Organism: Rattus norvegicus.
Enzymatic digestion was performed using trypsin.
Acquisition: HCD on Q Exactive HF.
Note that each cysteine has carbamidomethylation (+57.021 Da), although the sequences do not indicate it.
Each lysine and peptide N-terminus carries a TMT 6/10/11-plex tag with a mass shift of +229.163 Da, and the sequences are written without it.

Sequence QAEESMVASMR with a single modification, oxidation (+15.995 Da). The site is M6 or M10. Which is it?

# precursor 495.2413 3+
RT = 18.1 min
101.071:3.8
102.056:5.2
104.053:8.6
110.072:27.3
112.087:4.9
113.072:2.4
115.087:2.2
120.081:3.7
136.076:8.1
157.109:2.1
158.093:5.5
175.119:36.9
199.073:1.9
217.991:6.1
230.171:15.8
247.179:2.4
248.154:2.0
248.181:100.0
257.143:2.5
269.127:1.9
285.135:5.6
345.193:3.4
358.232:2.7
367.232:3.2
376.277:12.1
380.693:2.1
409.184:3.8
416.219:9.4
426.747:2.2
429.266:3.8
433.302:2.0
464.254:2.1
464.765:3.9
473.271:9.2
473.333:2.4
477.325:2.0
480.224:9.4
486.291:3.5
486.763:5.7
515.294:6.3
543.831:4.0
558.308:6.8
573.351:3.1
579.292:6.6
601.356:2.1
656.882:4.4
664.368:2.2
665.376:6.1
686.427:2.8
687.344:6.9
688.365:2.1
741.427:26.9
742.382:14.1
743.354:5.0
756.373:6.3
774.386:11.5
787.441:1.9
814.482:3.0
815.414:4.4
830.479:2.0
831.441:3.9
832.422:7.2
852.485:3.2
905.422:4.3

A fit to y4 at 480.224, y5 at 579.292 and b6 at 905.422 is obtained with M10 and not with M6. The modification is placed on M10, which gives QAEESMVASM(+15.99)R.

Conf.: 0.99
Peaks accounted for:
  175.12 y1
  230.17 tag ion
  774.39 b5
  480.22 y4
  104.05 M immonium
  687.34 b4
  558.31 b3
  579.29 y5
  756.37 b5-H2O
  515.29 y5-CH4SO
  158.09 y1-NH3
  102.06 E immonium
  112.09 R-NH3 immonium
  905.42 b6
  409.18 y3
  429.27 b2
  101.07 Q immonium
  358.23 b1
  157.11 y1-H2O